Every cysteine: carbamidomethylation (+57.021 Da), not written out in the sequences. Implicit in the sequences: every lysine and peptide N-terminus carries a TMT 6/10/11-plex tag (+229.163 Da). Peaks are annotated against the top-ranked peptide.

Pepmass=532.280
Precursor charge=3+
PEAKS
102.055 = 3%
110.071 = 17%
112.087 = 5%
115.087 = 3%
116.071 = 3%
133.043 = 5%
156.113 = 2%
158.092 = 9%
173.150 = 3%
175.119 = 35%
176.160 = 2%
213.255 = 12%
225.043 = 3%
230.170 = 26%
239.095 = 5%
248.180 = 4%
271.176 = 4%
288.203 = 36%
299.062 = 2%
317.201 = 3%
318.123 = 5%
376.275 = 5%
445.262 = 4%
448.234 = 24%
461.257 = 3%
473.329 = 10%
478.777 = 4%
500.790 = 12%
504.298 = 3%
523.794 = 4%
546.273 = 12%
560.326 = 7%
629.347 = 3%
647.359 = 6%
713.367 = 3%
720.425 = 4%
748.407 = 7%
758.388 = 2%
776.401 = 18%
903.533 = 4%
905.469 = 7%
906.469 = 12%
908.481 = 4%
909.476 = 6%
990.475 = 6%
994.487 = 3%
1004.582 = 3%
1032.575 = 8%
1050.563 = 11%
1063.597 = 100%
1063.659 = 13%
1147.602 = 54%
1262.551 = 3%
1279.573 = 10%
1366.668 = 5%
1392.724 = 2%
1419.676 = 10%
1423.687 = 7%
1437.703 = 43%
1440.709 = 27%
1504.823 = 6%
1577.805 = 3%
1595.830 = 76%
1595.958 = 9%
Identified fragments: 175.119 y1 +R, 448.234 y3 +LC, 317.201 b1 +S, 546.273 b3 +ND, 903.533 b4 +K, 1032.575 b5 +E, 1147.602 b6 +D, 158.092 y1-17, 318.123 y2-17, 1004.582 a5, 102.055 E immonium, 112.087 R-17 immonium, 133.043 C(cam) immonium, 230.170 tag ion
Assignment: SNDKEDLCR (prob. 0.99)
Modified residues: only the fixed ones; Molecular formula: C59[13C]8H113N17[15N]2O23S; Share of listed intensity explained: 26%; Backbone bonds with an ion: 6 of 8; Source protein: Serine protease inhibitor Kazal-type 5 (SPINK5, Q9NQ38); Position in protein: 842-850; Taxon: Homo sapiens; Neutral mass: 1593.818 Da; Order taken from the database: N2-D3, L7-C8

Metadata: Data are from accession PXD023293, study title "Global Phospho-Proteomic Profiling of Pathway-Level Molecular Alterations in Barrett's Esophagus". The sample under study is from Homo sapiens. The sample: material: esophageal biopsy; multiplexed: Barrett's esophagus, paired adjacent normal and non-Barrett's control biopsies. Protein digestion was performed with trypsin. MS/MS acquired on Q Exactive HF-X. These are deconvoluted peaks, so an ion of higher charge, the precursor included, can appear at its 1+ m/z.